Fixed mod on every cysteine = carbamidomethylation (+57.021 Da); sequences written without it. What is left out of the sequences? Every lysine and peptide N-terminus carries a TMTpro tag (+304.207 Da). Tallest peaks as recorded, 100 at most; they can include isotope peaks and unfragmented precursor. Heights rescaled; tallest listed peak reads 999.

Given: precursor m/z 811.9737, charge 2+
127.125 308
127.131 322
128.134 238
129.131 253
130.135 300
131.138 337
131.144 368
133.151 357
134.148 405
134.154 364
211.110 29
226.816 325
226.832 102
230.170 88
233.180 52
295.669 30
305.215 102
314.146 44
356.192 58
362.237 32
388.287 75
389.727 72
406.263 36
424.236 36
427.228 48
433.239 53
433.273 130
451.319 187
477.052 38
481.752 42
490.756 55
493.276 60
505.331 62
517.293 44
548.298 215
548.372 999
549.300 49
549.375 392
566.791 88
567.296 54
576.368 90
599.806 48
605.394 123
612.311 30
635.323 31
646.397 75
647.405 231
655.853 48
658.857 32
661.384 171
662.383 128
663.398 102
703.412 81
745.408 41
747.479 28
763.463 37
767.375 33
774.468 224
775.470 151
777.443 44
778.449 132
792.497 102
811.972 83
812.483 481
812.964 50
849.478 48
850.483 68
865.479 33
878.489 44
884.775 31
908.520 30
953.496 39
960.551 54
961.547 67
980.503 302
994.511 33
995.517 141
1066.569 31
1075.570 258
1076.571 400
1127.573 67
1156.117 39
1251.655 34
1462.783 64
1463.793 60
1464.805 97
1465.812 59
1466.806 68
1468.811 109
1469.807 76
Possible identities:
1) QDLLWDPK: 0.98
Chemical formula: C63[13C]14H121N13[15N]4O20
Precursor error: +0.2 ppm
Source protein: Uncharacterized protein (Bd2534, Q6MK76)
Protein positions: 141-148
Marked peaks: 548.372 [y2], 134.148 [reporter], 549.375 [y2 isotope], 131.144 [reporter], 134.154 [reporter], 133.151 [reporter], 131.138 [reporter], 127.131 [reporter], 127.125 [reporter], 130.135 [reporter], 1075.570 [b6], 129.131 [reporter], 128.134 [reporter], 774.468 [b4], 548.298 [b2], 451.319 [y1], 661.384 [b3], 775.470 [b4 isotope], 433.273 [b1], 662.383 [b3 isotope], 663.398 [y3], 305.215 [intact tag], 811.972 [precursor²⁺], 960.551 [b5], 549.300 [b2 isotope], 849.478 [y4]

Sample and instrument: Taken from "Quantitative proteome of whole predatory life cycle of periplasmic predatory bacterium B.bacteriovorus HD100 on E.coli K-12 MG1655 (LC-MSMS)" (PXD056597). The sample under study is from Bdellovibrio bacteriovorus HD100. Enzyme used for proteolysis: trypsin. Measurements were performed with Orbitrap Fusion Lumos as the instrument.